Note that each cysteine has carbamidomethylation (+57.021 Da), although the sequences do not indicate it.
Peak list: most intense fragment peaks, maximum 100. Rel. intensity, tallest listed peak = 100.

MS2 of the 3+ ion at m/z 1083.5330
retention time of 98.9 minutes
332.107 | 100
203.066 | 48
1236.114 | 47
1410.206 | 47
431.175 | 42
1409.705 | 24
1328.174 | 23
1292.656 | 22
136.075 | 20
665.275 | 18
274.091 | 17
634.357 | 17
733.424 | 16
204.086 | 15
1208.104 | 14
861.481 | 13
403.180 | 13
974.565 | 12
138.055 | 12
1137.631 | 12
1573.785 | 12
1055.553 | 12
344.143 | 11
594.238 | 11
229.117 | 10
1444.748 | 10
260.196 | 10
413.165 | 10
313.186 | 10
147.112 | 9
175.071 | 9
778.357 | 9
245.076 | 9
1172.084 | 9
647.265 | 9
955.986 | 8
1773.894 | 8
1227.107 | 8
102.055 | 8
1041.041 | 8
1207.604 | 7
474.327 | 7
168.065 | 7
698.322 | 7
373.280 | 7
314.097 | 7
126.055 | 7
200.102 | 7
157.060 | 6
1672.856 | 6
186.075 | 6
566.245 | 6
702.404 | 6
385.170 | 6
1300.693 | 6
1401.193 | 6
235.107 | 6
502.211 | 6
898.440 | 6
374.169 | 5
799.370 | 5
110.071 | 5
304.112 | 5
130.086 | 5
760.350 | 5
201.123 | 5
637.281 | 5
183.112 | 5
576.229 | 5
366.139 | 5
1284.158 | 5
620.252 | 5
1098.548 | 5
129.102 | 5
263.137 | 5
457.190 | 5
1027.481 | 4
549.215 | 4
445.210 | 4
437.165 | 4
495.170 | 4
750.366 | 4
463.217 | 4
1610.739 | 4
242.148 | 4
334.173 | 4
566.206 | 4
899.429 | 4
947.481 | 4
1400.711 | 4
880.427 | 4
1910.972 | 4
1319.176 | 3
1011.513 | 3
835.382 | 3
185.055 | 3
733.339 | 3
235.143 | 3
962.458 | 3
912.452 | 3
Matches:
1. SDEVYALGAFDGLHTVEGSYYLQVCTLLK | near certain
Chemical formula: C147H222N34O47S
Theoretical neutral mass: 3247.5747 Da
Explained intensity: 80%
Backbone bonds with an ion: 25 of 28
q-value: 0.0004
Source protein: Pantetheinase (VNN1, F6Z129)
Residues: 375-403
Organism: Equus caballus
Precursor neutral mass: 3247.577 Da
Assigned peaks: 102.055 imm E, 110.071 imm H, 129.102 y_1-H2O, 130.086 y_1-NH3, 136.075 imm Y, 147.112 y_1, 175.071 a_2, 183.112 int TV-H2O, 185.055 b_2-H2O, 201.123 int TV, 203.066 b_2, 229.117 int EV, 235.107 int YA, 235.143 int VY-CO, 242.148 int LQ, 245.076 int DE, 260.196 y_2, 263.137 int VY, 304.112 a_3, 313.186 int ALGA, 314.097 b_3-H2O, 332.107 b_3, 334.173 int VYA, 344.143 int DEV, 373.280 y_3, 403.180 a_4, 413.165 b_4-H2O, 431.175 b_4, 437.165 int EGSY, 463.217 int EVYA, 474.327 y_4, 566.245 a_5, 576.229 b_5-H2O, 594.238 b_5, 634.357 y_5, 637.281 a_6, 647.265 b_6-H2O, 665.275 b_6, 733.424 y_6, 750.366 a_7, 760.350 b_7-H2O, 778.357 b_7, 835.382 b_8, 861.481 y_7, 955.986 y_16^2+, 974.565 y_8, 1041.041 y_18^2+, 1098.548 y_19^2+, 1137.631 y_9, 1172.084 y_20^2+, 1207.604 y_21^2+, 1208.104 y_21^2+ 13C, 1227.107 y_22-H2O^2+, 1236.114 y_22^2+, 1292.656 y_23^2+, 1300.693 y_10, 1319.176 y_24-H2O^2+, 1328.174 y_24^2+, 1400.711 y_25-H2O^2+, 1401.193 y_25-NH3^2+, 1409.705 y_25^2+, 1410.206 y_25^2+ 13C, 1444.748 y_12, 1573.785 y_13, 1672.856 y_14, 1773.894 y_15, 1910.972 y_16

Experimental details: Organism: Equus caballus. The peptides come from proteins digested with trypsin. The mass spectrometer used for acquisition was Q Exactive.